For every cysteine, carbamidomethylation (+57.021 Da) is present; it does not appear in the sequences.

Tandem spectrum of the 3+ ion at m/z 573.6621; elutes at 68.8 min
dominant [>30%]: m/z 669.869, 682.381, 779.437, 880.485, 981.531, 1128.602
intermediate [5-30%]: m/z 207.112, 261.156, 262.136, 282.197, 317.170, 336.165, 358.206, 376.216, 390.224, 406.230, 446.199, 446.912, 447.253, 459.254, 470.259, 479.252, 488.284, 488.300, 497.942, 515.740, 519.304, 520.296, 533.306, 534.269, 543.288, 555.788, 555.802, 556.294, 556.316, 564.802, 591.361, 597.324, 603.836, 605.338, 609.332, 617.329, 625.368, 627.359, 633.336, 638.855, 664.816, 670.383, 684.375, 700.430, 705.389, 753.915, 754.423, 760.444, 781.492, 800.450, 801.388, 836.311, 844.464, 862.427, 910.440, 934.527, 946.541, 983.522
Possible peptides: {"VLPAPLFTTPGHLLDK": "almost certain"}
Modified residues: none
Elemental formula: C82H131N19O21
Mass error: -7.1 ppm
Backbone bonds with an ion: 11 of 15
Source protein: 2'-5'-oligoadenylate synthase 2 (OAS2, P29728)
Position in protein: 335-350
Taxon: Homo sapiens
Cleavage: one end was not made by the enzyme
Residues the ladder does not order: V1-L2, P5-L6, D15-K16
Annotation: 262.136 y2; 390.224 y7(2+); 459.254 internal PLFT; 488.300 y4; 555.802 y10-H2O(2+); 556.294 y10-NH3(2+); 564.802 y10(2+); 625.368 y5; 633.336 internal PGHLLD; 669.869 y12(2+); 682.381 y6; 705.389 y13(2+); 753.915 y14(2+); 754.423 y14(2+) 13C; 779.437 y7; 880.485 y8; 981.531 y9; 1128.602 y10

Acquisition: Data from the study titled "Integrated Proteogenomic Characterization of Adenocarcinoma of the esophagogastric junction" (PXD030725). The biological source of the sample is Homo sapiens. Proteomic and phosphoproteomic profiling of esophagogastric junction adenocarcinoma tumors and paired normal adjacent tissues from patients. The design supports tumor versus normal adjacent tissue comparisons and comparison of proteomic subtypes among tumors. The sample: material: esophagogastric junction tissue. The proteins had been digested by trypsin. Instrument: autoflex.